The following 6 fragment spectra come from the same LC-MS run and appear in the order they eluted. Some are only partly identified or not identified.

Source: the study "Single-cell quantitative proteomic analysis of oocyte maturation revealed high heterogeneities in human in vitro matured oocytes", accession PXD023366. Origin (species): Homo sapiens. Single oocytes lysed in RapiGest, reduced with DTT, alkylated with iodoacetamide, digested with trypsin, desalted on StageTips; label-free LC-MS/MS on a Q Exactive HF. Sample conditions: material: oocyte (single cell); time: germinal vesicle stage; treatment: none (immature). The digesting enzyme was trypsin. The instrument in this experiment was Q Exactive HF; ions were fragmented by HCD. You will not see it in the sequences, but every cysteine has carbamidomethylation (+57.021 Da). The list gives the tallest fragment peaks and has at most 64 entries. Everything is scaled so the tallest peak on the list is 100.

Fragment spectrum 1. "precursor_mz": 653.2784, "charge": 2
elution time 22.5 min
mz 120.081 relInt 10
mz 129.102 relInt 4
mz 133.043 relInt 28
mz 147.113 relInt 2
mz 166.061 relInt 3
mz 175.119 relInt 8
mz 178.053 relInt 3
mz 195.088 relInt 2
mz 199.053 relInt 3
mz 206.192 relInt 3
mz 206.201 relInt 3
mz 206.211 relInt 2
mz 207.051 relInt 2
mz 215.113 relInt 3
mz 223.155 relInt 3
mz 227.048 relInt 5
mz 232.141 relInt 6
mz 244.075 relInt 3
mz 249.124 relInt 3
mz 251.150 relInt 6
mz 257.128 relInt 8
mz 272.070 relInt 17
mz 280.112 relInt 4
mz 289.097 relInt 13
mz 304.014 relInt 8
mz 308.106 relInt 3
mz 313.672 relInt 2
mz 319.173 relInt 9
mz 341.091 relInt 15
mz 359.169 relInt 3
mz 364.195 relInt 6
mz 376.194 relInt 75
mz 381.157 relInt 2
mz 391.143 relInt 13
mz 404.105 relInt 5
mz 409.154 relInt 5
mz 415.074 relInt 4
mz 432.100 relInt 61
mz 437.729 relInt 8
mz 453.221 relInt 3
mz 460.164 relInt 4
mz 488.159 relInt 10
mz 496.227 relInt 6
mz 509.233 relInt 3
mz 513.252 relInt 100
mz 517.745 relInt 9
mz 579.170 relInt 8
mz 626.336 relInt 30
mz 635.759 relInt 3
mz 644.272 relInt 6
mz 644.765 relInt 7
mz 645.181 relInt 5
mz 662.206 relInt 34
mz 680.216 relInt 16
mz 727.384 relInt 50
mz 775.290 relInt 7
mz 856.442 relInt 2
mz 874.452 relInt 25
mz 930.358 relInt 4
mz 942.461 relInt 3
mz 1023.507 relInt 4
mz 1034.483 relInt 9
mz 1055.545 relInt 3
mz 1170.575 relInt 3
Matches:
#1 CQ[Ammonia-loss]CFTIHGSGR, probability 90%
Calculated monoisotopic mass: 1304.5390 Da; Precursor error: +2.5 ppm; Explained intensity: 86%; Backbone bonds with an ion: 9 of 10; Protein match: Inactive protein-arginine deiminase type-6 (PADI6, Q6TGC4); Residues: 45-55
Interpreted peaks:
y5 513.25
y4 376.19
b3 432.10
y7 727.38
b5-H2O 662.21
y6 626.34
a1 133.04
y8 874.45
b2 272.07
b5 680.22
int CFT-H2O 391.14
F immonium 120.08
y9 2+ 517.75
y3 319.17
y9 1034.48
b4 579.17
y8 2+ 437.73
y5 2+ 257.13
y1 175.12
precursor-NH3 2+ 644.77
b6-H2O 775.29
int IH 251.15
precursor-H2O 2+ 644.27
y7 2+ 364.20
y2 232.14
y5-NH3 496.23
a3 404.11
int CFT 409.15
b3-NH3 415.07
b7 930.36
int CF-CO 280.11
int CF 308.11
int FT 249.12
int IH-CO 223.16
a2 244.08
y4-NH3 359.17
y2-NH3 215.11
y9-NH3 2+ 509.23
int HG 195.09
y6 2+ 313.67
y8-H2O 856.44

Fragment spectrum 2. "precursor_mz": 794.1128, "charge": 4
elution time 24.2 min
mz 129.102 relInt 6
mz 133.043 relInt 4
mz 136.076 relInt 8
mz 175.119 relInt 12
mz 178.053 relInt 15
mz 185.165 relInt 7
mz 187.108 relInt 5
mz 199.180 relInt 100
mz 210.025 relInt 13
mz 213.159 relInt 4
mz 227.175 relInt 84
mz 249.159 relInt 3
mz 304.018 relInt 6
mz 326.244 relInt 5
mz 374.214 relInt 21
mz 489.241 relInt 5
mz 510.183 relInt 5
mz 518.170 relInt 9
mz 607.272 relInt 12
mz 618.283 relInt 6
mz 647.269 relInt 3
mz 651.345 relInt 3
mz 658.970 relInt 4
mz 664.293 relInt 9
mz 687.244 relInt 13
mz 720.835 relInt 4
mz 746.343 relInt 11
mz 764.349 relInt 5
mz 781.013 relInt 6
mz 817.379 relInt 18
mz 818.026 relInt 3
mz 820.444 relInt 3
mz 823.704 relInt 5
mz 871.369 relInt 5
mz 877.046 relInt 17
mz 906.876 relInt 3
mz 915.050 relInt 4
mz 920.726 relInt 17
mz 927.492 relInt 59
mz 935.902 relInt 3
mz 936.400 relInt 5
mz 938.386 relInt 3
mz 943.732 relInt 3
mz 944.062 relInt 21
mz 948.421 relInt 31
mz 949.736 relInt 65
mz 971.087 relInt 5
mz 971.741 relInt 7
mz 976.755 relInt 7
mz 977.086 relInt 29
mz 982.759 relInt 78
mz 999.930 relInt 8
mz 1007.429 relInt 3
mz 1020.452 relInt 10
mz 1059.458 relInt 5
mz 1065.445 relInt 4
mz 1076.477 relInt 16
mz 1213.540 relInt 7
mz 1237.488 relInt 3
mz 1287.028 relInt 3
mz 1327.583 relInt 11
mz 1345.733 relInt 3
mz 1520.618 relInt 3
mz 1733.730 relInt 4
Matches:
#1 LLVSMCQGN[Deamidated]RDENQSINHQMAQEDAQR, probability 40%
#2 LLVSMCQGNRDENQSINHQMAQEDAQR as its M+1 isotope, probability 25%
#3 LLVSMCQGNRDEN[Deamidated]QSINHQMAQEDAQR, probability 20%
#4 LLVSMCQ[Deamidated]GNRDENQSINHQMAQEDAQR, probability 5%
Protein match: Annexin A7 (ANXA7, P20073); Residues: 322-348
Interpreted peaks (first sequence):
a2 199.18
b2 227.18
y8 948.42
y3 374.21
y7 817.38
y9 1076.48
y1 175.12
y10 2+ 607.27
y6 746.34
y11 1327.58
y11 2+ 664.29
int LV-CO 185.17
y10 1213.54
y5 618.28
y13 2+ 764.35
b3 326.24
y9-NH3 1059.46
y4 489.24
int VS 187.11
C(cam) immonium 133.04
y12 2+ 720.84
int LV 213.16
y17 2+ 1007.43

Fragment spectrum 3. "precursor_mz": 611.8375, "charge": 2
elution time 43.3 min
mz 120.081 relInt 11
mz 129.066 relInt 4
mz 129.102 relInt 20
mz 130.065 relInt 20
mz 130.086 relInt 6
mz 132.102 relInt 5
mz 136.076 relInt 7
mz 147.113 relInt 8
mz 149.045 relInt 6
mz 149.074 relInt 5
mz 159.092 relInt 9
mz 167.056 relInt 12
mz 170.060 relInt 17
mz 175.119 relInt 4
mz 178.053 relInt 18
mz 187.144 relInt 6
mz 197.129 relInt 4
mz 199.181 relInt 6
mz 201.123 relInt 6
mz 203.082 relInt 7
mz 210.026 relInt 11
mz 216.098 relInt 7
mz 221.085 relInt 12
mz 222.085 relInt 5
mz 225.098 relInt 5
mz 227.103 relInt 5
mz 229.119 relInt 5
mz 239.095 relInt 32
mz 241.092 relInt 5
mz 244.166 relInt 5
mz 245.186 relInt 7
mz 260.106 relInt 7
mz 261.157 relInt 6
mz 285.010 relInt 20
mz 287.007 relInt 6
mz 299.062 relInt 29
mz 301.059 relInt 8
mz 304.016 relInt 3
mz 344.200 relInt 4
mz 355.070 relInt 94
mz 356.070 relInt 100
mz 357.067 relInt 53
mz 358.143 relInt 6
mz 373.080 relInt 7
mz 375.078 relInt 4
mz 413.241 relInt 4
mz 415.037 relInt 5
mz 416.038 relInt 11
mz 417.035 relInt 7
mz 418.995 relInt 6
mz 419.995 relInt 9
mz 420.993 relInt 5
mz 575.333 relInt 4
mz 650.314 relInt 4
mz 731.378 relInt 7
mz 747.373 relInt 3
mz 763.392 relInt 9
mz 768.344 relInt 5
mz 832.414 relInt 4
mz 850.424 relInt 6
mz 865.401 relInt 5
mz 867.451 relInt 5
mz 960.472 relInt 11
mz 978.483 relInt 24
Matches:
#1 IPHVQGMSQIL, probability 80%
#2 something unlisted, probability 20%
Interpreted peaks:
b9 978.48
b9-H2O 960.47
b7 763.39
y2 245.19
b8 850.42
y1 132.10
b8-H2O 832.41
b5 575.33

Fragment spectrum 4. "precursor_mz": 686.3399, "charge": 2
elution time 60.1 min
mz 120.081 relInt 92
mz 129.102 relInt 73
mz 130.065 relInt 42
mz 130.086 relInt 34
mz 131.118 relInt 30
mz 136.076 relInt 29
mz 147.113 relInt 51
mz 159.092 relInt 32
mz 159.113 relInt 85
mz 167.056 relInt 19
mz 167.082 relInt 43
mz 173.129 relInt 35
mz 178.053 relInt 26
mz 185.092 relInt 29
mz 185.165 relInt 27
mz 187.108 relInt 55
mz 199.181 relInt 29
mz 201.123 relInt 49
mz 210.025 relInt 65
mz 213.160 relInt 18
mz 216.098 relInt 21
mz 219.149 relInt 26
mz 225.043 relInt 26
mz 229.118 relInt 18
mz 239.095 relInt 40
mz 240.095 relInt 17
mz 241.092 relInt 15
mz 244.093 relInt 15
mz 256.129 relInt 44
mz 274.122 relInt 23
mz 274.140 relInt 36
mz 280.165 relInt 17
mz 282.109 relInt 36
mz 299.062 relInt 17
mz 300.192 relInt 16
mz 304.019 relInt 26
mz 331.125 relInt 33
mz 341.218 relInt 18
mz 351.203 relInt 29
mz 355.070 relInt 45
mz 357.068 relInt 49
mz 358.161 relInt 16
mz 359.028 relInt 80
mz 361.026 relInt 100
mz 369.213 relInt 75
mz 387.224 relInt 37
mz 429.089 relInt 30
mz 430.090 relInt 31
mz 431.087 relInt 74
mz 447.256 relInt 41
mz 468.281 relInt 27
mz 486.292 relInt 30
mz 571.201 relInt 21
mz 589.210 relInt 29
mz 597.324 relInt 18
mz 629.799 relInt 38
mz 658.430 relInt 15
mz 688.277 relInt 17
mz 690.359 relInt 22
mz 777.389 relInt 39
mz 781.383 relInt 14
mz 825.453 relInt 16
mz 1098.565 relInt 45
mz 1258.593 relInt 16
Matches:
#1 ICCLLEPLGFK plus a sodium ion in place of a proton (+21.982 Da), site not determined, probability 90%
Protein match: Inactive protein-arginine deiminase type-6 (PADI6, Q6TGC4); Residues: 647-657
Interpreted peaks:
F immonium 120.08
y1-H2O 129.10
y1 147.11
y9 1098.57
y4-NH3 447.26
y10 2+ 629.80
y1-NH3 130.09
y3 351.20
b2 274.12
y7 825.45
y10 1258.59

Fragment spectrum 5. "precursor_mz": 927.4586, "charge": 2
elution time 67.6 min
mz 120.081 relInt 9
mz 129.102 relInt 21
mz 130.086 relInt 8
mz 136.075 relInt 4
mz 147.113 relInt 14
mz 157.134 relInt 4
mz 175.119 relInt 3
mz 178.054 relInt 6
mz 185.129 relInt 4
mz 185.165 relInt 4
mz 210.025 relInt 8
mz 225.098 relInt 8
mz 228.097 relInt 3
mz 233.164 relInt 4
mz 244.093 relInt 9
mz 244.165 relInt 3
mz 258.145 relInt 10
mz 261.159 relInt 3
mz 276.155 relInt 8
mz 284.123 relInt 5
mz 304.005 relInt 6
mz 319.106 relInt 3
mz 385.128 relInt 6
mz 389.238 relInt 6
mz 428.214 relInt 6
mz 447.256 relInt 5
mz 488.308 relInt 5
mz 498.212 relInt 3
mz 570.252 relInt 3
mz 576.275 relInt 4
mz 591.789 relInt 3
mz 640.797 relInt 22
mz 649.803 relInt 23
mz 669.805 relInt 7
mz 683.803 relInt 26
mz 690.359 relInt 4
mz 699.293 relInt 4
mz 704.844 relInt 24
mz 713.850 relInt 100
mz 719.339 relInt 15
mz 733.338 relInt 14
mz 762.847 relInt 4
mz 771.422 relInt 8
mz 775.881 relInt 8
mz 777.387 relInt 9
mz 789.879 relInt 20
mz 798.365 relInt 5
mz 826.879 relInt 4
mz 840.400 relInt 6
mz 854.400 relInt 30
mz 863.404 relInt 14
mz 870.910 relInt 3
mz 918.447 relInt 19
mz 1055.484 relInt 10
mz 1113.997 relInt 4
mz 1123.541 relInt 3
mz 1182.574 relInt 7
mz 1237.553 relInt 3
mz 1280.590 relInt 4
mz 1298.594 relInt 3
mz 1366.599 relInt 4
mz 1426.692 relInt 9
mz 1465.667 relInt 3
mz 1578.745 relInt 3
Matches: none found

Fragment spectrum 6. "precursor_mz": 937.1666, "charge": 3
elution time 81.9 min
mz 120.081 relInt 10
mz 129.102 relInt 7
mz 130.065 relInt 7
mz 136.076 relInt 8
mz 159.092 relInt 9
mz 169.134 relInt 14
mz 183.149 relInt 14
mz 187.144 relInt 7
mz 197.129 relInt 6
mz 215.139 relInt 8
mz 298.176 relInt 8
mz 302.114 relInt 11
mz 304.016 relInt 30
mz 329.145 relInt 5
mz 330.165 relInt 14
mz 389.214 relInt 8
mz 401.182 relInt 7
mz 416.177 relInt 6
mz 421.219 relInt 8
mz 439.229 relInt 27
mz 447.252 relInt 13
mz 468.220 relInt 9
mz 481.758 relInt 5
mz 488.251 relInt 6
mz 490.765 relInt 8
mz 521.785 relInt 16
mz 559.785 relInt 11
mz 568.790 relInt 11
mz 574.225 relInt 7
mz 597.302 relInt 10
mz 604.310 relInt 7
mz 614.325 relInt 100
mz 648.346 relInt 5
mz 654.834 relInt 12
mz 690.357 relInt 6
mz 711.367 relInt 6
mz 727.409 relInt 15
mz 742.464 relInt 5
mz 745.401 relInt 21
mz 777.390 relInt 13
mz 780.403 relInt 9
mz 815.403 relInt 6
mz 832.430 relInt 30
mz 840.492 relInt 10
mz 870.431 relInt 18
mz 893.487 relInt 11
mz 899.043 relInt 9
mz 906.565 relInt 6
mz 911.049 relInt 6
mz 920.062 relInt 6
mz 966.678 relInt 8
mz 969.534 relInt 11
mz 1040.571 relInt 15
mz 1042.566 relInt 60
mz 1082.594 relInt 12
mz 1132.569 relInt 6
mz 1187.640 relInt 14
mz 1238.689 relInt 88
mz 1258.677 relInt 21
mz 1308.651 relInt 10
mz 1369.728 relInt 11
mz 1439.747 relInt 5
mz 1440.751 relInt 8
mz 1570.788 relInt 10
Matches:
#1 HSTIPPFLSSSATLMPVPISPPFTQR as its M+1 isotope, probability 90%
Calculated monoisotopic mass: 2807.4680 Da; Explained intensity: 49%; Backbone bonds with an ion: 10 of 25; Protein match: Immunoglobulin superfamily member 10 (IGSF10, Q6WRI0); Residues: 1459-1484
Interpreted peaks:
y11 1238.69
y9 1042.57
y7 832.43
b4 439.23
y6 745.40
y9 2+ 521.79
int PV-CO 169.13
b8 2+ 447.25
b13-H2O 2+ 654.83
y12 1369.73
b11-H2O 2+ 568.79
b8 893.49
b13-H2O 1308.65
b15 1570.79
F immonium 120.08
b7 780.40
b4-H2O 421.22
int TI 215.14
int PIS 298.18
b9 2+ 490.77
b14 isotope 1440.75
b12-H2O 2+ 604.31
int TI-CO 187.14
int PV 197.13
b14-H2O 2+ 711.37
y7-NH3 815.40
b14 1439.75
y5 648.35
b9-H2O 2+ 481.76